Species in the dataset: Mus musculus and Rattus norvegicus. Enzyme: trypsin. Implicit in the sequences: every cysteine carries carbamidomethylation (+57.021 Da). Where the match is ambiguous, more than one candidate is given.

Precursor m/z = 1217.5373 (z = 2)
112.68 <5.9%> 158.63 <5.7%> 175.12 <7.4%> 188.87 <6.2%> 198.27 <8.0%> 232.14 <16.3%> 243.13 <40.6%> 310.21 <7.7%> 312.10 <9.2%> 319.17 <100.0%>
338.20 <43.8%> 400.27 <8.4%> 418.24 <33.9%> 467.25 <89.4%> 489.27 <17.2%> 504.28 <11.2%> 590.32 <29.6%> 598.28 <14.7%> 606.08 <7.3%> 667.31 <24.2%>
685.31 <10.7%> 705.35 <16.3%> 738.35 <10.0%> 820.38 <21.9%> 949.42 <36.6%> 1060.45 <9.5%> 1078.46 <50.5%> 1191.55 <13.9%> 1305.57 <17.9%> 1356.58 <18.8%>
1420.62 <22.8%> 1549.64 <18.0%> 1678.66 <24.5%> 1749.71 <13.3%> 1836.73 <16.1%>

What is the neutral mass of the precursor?
It is 2433.060 Da, since (m/z − 1.00728) × 2 gives that value.

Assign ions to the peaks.
y1 at 175.12, y2 at 232.14, internal LE at 243.13, a3 at 310.21, y3 at 319.17, b3 at 338.20, y4 at 418.24, b4 at 467.25, y5 at 489.27, y6 at 590.32, b5 at 598.28, b6-H2O at 667.31, b6 at 685.31, y7 at 705.35, b7-H2O at 738.35, y8 at 820.38, y9 at 949.42, y10-H2O at 1060.45, y10 at 1078.46, y11 at 1191.55, y12 at 1305.57, b12 at 1356.58, y13 at 1420.62, y14 at 1549.64, y15 at 1678.66, y16 at 1749.71, y17 at 1836.73

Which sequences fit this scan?
(pyro)-QILEMSAEEDNLEEDDTAVSGR, secure